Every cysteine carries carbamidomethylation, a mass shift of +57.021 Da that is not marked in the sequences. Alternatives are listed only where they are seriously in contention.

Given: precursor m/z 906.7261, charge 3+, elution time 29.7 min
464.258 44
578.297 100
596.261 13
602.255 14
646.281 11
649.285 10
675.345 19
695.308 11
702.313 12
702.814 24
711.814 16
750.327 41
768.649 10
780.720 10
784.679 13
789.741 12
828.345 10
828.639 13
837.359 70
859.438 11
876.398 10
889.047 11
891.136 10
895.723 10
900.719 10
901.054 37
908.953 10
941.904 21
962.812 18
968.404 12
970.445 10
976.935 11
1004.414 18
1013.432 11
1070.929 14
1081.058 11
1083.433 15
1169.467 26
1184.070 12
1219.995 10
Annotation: b4+ = 464.26, b5+ = 578.30, y5+ = 596.26, b11-H2O++ = 602.26, b12-NH3++ = 646.28, y12++ = 649.29, b6+ = 675.35, b13-H2O++ = 702.31, b13-NH3++ = 702.81, y7+ = 750.33, y8+ = 837.36, b8+ = 859.44, prec-H2O+++ = 900.72, prec-NH3+++ = 901.05, y9+ = 968.40, b19-H2O++ = 1004.41, b19++ = 1013.43, y20++ = 1070.93, y11+ = 1169.47
Potential peptides:
  HQVVNPPSCDSSLQSNMSGPGFCGR (prob. 90%)
Theoretical neutral mass: 2717.1745 Da
Mass error: -6.6 ppm
Intensity explained: 66%
Bonds covered: 11 of 24
Measured neutral mass: 2717.156 Da

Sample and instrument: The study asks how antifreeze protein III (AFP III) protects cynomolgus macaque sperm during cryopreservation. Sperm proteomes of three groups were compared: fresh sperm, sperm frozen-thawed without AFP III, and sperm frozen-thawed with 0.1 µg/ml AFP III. Recorded for this sample: organism: Macaca fascicularis; material: sperm. enzyme=trypsin. The instrument in this experiment was timsTOF Pro.